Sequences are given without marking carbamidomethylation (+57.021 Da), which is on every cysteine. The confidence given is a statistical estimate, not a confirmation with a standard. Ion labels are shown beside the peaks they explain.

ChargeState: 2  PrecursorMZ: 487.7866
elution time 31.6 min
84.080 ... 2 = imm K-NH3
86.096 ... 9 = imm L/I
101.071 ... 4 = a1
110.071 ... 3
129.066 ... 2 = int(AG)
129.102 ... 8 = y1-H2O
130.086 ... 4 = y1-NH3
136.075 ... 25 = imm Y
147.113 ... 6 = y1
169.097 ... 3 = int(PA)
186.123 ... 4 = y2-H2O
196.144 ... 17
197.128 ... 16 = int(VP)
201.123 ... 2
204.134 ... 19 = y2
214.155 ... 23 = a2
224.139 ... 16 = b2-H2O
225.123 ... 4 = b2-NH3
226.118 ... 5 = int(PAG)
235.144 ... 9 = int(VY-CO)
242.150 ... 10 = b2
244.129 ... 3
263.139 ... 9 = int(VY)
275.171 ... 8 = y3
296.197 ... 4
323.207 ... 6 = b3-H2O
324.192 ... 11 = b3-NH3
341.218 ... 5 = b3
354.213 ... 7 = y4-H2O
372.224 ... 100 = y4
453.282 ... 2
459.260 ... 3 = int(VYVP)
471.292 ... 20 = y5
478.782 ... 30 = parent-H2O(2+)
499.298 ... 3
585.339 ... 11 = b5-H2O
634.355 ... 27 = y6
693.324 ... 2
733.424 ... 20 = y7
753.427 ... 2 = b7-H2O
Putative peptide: QLVYVPAGK
Probability correct: 99%
Molecular formula: C46H75N11O12
Theoretical neutral mass: 973.5597 Da
Mass error: -1.0 ppm
Backbone bonds with an ion: 7 of 8
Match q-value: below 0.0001
Order not fixed by the main ion series: Q1-L2

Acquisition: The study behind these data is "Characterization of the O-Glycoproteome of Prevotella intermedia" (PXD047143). The sample comes from Prevotella intermedia ATCC 25611 = DSM 20706. Conditions of this sample: strain: ATCC 25611. The enzyme used for digestion was trypsin. The data come from Orbitrap Fusion Lumos.